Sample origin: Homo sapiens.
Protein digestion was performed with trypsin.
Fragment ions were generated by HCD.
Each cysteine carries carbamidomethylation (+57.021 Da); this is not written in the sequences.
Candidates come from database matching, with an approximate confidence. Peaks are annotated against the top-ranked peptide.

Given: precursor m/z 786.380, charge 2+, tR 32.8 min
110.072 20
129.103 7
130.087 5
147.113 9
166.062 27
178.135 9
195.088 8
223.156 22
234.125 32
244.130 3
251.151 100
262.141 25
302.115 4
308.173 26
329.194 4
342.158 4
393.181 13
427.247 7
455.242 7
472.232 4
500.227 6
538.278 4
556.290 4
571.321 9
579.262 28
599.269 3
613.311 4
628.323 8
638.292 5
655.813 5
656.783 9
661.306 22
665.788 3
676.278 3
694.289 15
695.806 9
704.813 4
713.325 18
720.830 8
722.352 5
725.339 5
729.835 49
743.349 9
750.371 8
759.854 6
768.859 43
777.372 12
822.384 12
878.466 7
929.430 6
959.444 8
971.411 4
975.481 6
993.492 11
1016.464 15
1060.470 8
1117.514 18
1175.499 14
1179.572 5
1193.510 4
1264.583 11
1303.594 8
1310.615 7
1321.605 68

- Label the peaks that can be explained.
  147.113 → y1
262.141 → y2
393.181 → y3
579.262 → y4
694.289 → y5
822.384 → y6
959.444 → y7
1016.464 → y8
1117.514 → y9
1264.583 → y10
1321.605 → y11
661.306 → y11++
729.835 → y12++
251.151 → b2
308.173 → b3
455.242 → b4
556.290 → b5
613.311 → b6
750.371 → b7
878.466 → b8
993.492 → b9
1179.572 → b10
1310.615 → b11
655.813 → b11++
713.325 → b12++
129.103 → y1-H2O
130.087 → y1-NH3
244.130 → y2-H2O
676.278 → y5-H2O
500.227 → y8-NH3++
1303.594 → y11-H2O
720.830 → y12-H2O++
538.278 → b5-H2O
975.481 → b9-H2O
704.813 → b12-NH3++
223.156 → a2
427.247 → a4
777.372 → precursor-H2O++
195.088 → internal-HG
302.115 → internal-DW
342.158 → internal-HGF
110.072 → immonium H

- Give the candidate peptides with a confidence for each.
  1. LHGFTGHKDWMDK (very strong, 99%)

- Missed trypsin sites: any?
  1: after K8.

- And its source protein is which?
  Spermatogenesis-associated protein 20 (SPATA20, Q8TB22), residues 656 to 668.

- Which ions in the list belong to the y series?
  y1, y2, y3, y4, y5, y6, y7, y8, y9, y10, y11 and y12.